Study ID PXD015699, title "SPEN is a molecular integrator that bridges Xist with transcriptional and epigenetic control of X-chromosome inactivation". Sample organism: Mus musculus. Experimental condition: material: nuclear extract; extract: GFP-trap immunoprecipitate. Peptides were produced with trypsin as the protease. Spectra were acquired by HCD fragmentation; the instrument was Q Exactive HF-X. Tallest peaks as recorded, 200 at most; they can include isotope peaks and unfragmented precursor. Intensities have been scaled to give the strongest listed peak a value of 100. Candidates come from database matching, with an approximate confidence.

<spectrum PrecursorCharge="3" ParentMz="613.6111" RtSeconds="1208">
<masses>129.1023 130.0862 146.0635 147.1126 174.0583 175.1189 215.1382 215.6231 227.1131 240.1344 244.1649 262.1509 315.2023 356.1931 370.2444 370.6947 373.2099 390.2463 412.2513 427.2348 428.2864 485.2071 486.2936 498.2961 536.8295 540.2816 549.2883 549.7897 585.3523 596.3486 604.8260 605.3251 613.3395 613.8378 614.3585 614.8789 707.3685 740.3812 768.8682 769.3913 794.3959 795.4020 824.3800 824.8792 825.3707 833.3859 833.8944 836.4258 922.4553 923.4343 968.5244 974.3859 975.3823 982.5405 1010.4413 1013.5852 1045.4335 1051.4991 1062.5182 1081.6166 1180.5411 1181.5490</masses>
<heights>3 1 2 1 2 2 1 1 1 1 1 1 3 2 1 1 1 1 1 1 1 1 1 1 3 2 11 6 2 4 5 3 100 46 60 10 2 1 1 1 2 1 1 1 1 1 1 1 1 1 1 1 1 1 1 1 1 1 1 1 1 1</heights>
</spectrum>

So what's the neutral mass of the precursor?
Neutral mass = 3 × (m/z − 1.00728) = 1837.811 Da.

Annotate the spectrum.
175.1189 = y1 | 262.1509 = y2 | 390.2463 = y3 | 707.3685 = y6 | 794.3959 = y7 | 922.4553 = y9 | 1051.4991 = y10 | 1180.5411 = y11 | 768.8682 = y14++ | 833.3859 = y15++ | 174.0583 = b1 | 974.3859 = b8 | 1045.4335 = b9 | 824.3800 = y15-H2O++ | 146.0635 = a1 | 795.4020 = y7 13C | 824.8792 = y15-H2O++ 13C | 833.8944 = y15++ 13C | 975.3823 = b8 13C | 1181.5490 = y11 13C

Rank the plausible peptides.
[Acetyl]-MENNKEEGASTSEKSR
Confidence: very high

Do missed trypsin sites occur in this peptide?
2 missed: after K5 and K14.

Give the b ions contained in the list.
b1, b8 and b9.

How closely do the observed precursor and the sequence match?
From the calculated m/z, 613.6110, an error of +0.1 ppm follows.